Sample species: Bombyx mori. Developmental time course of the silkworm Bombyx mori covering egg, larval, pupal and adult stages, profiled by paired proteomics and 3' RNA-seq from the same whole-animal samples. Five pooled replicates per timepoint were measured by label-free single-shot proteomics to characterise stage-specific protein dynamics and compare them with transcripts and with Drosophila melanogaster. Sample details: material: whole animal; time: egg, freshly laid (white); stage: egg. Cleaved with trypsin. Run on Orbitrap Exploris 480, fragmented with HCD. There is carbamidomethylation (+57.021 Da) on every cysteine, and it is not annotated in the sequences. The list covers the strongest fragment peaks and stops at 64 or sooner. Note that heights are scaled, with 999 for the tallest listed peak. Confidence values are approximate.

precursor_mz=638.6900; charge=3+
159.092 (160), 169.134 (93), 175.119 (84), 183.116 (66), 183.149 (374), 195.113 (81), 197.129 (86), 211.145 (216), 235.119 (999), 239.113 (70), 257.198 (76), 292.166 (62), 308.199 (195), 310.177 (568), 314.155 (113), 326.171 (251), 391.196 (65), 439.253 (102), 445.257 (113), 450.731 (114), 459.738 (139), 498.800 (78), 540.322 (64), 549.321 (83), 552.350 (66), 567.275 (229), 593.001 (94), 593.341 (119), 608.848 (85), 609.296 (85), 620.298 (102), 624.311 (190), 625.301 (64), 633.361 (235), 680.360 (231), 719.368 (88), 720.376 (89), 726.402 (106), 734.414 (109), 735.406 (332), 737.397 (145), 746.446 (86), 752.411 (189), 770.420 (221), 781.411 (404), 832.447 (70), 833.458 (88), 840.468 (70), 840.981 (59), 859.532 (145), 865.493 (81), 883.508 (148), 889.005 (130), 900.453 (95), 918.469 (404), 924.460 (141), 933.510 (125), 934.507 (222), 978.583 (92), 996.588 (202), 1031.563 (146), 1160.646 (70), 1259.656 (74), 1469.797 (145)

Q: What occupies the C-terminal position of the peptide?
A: Lysine (K)

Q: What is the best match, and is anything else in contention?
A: HPPLPLDILHTLGAEYK
ID confidence: confident

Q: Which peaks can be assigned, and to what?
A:
183.149  internal-PL-CO
195.113  internal-PP
211.145  internal-PL
235.119  b_2
239.113  internal-HT
292.166  y_2-H2O
308.199  internal-PPL
310.177  y_2
326.171  internal-PLD
439.253  internal-LPLD
445.257  b_4
450.731  y_8-H2O(2+)
459.738  y_8(2+)
498.800  b_9(2+)
567.275  y_5
593.001  y_16(3+)
593.341  y_16(3+) M+1
608.848  b_11-H2O(2+)
633.361  internal-PPLPLD
680.360  y_6
726.402  y_13-H2O(2+)
735.406  y_13(2+)
752.411  b_7-H2O
770.420  b_7
781.411  y_7
840.468  y_15(2+)
865.493  b_8-H2O
883.508  b_8
889.005  y_16(2+)
900.453  y_8-H2O
918.469  y_8
978.583  b_9-H2O
996.588  b_9
1031.563  y_9
1259.656  y_11
1469.797  y_13